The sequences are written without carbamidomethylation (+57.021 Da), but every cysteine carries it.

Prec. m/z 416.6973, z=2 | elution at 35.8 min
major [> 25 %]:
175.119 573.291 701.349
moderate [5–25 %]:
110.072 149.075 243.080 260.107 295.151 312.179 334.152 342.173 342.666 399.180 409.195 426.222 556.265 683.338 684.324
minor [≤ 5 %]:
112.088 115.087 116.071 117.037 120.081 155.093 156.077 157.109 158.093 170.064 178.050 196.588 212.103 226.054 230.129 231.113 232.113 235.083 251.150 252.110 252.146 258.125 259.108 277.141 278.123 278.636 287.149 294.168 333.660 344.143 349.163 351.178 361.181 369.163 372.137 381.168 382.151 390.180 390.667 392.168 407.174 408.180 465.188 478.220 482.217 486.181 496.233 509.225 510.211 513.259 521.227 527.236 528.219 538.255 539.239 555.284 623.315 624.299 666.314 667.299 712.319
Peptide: MQFNHR, almost certain
Calculated monoisotopic mass: 831.3810 Da
Intensity explained: 70%
Cleavages seen: 5 of 5
Protein match: DNA polymerase subunit gamma-1 (POLG, P54098)
Order not fixed by the main ion series: none
Matched peaks:
110.072 → imm H
112.088 → imm R-NH3
120.081 → imm F
157.109 → y1-H2O+
158.093 → y1-NH3+
175.119 → y1+
232.113 → a2+
243.080 → b2-NH3+
252.110 → internal NH
260.107 → b2+
278.636 → y4-NH3++
287.149 → y4++
294.168 → y2-H2O+
295.151 → y2-NH3+
312.179 → y2+
342.666 → y5-NH3++
351.178 → y5++
390.180 → internal QFN
399.180 → internal FNH
407.174 → b3+
409.195 → y3-NH3+
426.222 → y3+
527.236 → internal QFNH
555.284 → y4-H2O+
556.265 → y4-NH3+
573.291 → y4+
684.324 → y5-NH3+
701.349 → y5+

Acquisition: Sampled organism(s): Homo sapiens. Which fragmentation method? HCD.